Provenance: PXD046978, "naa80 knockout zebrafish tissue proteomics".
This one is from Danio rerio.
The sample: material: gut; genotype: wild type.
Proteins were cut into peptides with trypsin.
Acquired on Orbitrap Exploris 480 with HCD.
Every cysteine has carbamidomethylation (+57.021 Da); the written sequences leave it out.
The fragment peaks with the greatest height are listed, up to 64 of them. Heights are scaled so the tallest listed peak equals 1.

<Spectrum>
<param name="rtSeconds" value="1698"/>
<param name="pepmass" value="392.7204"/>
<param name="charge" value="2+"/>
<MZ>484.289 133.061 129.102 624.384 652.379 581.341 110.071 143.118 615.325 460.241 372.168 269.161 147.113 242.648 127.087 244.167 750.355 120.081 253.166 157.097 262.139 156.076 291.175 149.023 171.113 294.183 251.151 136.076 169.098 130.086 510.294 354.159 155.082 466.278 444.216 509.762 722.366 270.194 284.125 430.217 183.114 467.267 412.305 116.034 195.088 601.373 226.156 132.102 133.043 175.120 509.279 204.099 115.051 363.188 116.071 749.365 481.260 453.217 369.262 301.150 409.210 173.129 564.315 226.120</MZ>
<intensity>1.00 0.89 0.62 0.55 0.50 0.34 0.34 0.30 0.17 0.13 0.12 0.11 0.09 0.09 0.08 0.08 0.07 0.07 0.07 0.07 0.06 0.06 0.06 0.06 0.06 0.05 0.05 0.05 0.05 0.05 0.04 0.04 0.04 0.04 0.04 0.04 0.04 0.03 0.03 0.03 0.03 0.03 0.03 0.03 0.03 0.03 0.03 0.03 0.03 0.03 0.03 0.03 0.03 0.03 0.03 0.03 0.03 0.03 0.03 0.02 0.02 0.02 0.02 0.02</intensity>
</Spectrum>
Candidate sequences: {"LRVDPAN": "95%"}
Modified residues: none
Theoretical neutral mass: 783.4239 Da
Mass error: +3.0 ppm
Explained intensity: 53%
Bonds covered: 5 of 6
Measured neutral mass: 783.426 Da
Cleavage: one end was not made by the enzyme
Order not shown by the fragments: L1-R2
Peak labels: y1 (133.061) | y2 (204.099) | y3 (301.150) | b2 (270.194) | b3 (369.262) | b4 (484.289) | b4^2 (242.648) | b5 (581.341) | b5^2 (291.175) | b6 (652.379) | y1-18 (115.051) | y1-17 (116.034) | y3-17 (284.125) | b2-17 (253.166) | b4-18 (466.278) | b4-17 (467.267) | b5-17 (564.315) | a6 (624.384) | int(PA) (169.098)